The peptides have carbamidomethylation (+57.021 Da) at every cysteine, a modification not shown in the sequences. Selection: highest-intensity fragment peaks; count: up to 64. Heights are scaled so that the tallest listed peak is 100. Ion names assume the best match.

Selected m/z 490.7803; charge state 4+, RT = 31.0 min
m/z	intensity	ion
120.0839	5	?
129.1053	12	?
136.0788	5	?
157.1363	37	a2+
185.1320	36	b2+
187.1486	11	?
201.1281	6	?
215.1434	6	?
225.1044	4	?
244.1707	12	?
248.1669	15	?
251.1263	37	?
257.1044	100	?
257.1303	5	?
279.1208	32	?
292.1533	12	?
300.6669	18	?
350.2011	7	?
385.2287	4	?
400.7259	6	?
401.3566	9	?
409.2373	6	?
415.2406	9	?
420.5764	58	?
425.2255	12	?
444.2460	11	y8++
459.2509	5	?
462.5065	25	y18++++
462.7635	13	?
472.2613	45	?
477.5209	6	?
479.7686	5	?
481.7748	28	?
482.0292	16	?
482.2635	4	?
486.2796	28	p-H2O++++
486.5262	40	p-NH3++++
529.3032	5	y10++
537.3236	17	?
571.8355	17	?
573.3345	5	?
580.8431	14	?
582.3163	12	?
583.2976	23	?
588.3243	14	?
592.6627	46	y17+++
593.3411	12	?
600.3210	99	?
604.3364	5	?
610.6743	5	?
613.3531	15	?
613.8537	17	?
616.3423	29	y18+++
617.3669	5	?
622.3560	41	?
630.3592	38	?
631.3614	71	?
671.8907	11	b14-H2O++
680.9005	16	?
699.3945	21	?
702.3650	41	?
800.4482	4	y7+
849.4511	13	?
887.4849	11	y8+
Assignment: LAGKKNGFSLGSTVKSHTK, fairly confident, 90%
Mods: none | Calculated monoisotopic mass: 1959.0902 Da | Protein: Guanylate-binding protein 2 (GBP2, P32456) | Position in protein: 58-76 | Species: Homo sapiens | Residues whose order the peaks leave open: G3-S9, L10-G11, T13-K19

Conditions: The sample derives from Homo sapiens. Digestion was done with trypsin. Fragmentation was done with HCD.